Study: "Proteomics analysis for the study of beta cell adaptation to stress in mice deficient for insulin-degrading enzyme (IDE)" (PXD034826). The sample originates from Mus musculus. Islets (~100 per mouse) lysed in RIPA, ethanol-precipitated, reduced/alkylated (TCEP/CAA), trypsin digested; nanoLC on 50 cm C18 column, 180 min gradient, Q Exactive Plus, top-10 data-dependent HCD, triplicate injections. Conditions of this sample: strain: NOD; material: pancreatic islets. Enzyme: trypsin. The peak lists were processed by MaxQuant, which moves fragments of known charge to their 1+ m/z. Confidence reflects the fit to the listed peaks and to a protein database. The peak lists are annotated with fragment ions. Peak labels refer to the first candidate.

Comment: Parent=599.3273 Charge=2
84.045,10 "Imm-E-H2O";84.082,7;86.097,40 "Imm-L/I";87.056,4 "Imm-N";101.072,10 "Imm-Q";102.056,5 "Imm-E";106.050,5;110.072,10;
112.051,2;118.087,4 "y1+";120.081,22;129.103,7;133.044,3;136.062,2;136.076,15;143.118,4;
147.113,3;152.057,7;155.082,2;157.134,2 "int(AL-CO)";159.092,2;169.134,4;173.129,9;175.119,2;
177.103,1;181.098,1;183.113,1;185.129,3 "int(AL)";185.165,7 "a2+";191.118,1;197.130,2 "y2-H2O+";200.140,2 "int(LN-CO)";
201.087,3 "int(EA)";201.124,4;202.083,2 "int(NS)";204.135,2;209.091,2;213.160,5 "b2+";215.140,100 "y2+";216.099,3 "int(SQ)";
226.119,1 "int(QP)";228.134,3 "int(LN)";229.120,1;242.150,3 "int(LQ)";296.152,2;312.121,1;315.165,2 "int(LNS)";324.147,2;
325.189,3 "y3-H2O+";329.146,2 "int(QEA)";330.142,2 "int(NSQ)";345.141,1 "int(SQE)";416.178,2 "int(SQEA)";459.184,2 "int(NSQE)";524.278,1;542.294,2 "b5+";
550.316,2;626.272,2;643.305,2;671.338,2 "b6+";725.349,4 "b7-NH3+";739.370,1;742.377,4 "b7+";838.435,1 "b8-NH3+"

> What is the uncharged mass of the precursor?
1196.640 Da, found by subtracting 1.00728 from the m/z and multiplying the difference by 2.

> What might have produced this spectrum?
1. VLNSQEALQPV | confident, 99%

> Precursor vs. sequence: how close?
Expected m/z 599.3273; deviation 0.0 ppm.

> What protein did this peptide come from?
Amine oxidase [flavin-containing] B (Maob, Q8BW75), residues 371 to 381.